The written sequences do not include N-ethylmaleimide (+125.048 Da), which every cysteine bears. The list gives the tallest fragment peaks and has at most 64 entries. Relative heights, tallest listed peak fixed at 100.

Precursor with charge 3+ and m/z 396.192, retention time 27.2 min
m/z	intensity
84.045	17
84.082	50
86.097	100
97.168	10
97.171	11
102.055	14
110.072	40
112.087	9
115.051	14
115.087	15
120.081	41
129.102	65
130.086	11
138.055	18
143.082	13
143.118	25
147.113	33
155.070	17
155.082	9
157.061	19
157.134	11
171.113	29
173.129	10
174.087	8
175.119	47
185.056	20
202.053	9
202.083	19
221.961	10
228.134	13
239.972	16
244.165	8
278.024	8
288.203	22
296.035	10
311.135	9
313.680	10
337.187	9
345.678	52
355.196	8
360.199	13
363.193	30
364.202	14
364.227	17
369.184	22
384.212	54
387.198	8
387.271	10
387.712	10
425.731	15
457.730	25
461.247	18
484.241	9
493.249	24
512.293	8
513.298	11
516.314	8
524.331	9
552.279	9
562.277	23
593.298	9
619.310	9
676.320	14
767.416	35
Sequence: SNAM(ox)GGEHVLR
Confidence in the match: 99%
Close rivals: nothing close
PTMs: oxidation on M4
Formula: C47H79N17O17S
Calculated monoisotopic mass: 1185.5561 Da
Bond coverage: 7 of 10
Measured neutral mass: 1185.554 Da
Peaks accounted for:
| m/z | ion |
|---|---|
| 86.097 | immonium L/I |
| 384.212 | y7^2+ |
| 175.119 | y1 |
| 110.072 | immonium H |
| 767.416 | y7 |
| 457.730 | y8^2+ |
| 493.249 | y9^2+ |
| 288.203 | y2 |
| 185.056 | b2-NH3 |
| 202.083 | b2 |
| 461.247 | y9-CH4SO^2+ |
| 84.045 | immonium E-H2O |
| 425.731 | y8-CH4SO^2+ |
| 102.055 | immonium E |
| 387.271 | y3 |
| 112.087 | immonium R-NH3 |
| 524.331 | y4 |
| 484.241 | y9-H2O^2+ |
| 174.087 | a2 |

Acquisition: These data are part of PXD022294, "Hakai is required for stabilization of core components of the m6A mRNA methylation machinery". The sample derives from Drosophila melanogaster. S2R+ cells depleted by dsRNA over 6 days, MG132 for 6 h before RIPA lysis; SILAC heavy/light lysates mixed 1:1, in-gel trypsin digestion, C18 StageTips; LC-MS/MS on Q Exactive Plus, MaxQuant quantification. Sample details: strain: S2R+; material: cells; genotype: control knockdown (lacZ dsRNA). The peptides come from proteins digested with trypsin. How were the spectra acquired? On Q Exactive Plus, using HCD.